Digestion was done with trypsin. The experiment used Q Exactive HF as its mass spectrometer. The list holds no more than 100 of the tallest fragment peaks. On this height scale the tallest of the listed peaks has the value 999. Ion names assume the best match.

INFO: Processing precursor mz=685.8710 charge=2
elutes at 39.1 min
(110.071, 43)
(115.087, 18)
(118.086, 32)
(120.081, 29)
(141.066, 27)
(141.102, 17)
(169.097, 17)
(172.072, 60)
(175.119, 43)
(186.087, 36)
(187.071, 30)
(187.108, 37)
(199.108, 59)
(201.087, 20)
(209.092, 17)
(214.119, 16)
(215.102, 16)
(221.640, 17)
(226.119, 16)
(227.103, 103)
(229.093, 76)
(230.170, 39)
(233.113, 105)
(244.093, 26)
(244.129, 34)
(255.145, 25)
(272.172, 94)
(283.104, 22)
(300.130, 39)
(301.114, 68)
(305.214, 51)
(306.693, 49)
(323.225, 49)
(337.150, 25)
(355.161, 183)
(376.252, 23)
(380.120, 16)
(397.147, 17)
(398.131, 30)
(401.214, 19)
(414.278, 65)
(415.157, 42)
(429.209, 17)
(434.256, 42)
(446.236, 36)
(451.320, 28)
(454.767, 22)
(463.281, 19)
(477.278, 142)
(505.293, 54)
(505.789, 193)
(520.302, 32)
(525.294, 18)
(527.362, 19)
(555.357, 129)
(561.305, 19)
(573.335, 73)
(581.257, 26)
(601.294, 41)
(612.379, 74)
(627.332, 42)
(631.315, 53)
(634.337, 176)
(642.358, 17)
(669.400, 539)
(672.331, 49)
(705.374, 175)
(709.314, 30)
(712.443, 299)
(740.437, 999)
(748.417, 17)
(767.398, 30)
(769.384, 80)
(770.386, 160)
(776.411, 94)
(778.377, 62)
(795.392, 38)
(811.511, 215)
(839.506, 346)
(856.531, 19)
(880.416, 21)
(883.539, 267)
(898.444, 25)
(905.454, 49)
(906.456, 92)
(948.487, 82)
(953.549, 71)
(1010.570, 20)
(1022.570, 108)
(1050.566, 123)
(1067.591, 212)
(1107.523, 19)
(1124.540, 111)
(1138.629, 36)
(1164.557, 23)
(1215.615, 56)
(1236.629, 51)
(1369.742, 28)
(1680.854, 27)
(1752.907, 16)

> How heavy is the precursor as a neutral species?
Result 1369.727 Da; calc: (m/z − 1.00728) × 2.

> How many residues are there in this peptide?
Number of residues: 12.

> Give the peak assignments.
y1 +V 118.086, y2 +D 233.113, b2 +[+304.2071]-HL 555.357, b3 +G 612.379, b4 +G 669.400, b5 +A 740.437, b6 +V 839.506, b7 +N 953.549, b7²⁺ 477.278, b8 +G 1010.570, b8²⁺ 505.789, b9 +G 1067.591, b10 +A 1138.629, b11²⁺ +D 627.332, y2-H2O 215.102, b9-NH3 1050.566, b9-H2O²⁺ 525.294, b10-NH3²⁺ 561.305, b11-NH3 1236.629, a1 414.278, a2 527.362, a5 712.443, a6 811.511, int(NG) 172.072, int(GGA) 186.087, int(AD) 187.071, int(VN) 214.119, int(NGG) 229.093, int(GAD) 244.093, int(NGGA) 300.130, int(GGAD) 301.114, Imm-H 110.071, cleaved tag 305.214

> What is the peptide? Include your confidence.
[+304.2071]-HLGGAVNGGADV
Match probability: 99%
Other contenders: none in contention